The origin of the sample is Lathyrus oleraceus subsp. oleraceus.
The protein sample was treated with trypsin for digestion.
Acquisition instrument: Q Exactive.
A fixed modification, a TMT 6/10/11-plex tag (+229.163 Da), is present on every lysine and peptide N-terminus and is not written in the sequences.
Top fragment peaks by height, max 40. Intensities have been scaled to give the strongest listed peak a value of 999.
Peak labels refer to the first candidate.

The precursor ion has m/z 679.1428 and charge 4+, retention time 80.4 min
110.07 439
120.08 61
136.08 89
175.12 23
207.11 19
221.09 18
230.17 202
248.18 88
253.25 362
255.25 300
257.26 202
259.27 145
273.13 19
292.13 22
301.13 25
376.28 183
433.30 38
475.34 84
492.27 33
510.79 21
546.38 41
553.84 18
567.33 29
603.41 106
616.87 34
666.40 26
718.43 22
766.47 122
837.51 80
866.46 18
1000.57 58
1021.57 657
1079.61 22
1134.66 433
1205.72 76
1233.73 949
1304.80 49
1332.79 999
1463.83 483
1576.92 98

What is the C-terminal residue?
Residue: lysine (K).

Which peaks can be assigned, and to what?
376.28 y1 +K
475.34 y2 +V
546.38 y3 +A
603.41 y4 +G
766.47 y5 +Y
837.51 y6 +A
1000.57 y7 +Y
492.27 b2 +FD
1021.57 b5 +KGD
1134.66 b6 +I
1233.73 b7 +V
1332.79 b8 +V
1463.83 b9 +M
1576.92 b10 +L
1205.72 a7
1304.80 a8
221.09 int. YG
273.13 int. HY-CO
292.13 int. AYG
301.13 int. HY
110.07 immonium H
120.08 immonium F
136.08 immonium Y
230.17 cleaved tag

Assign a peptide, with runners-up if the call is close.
{"FDKGDIVVMLHYAYGAVK": "99%"}

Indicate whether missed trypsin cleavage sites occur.
1 left uncut: after K3.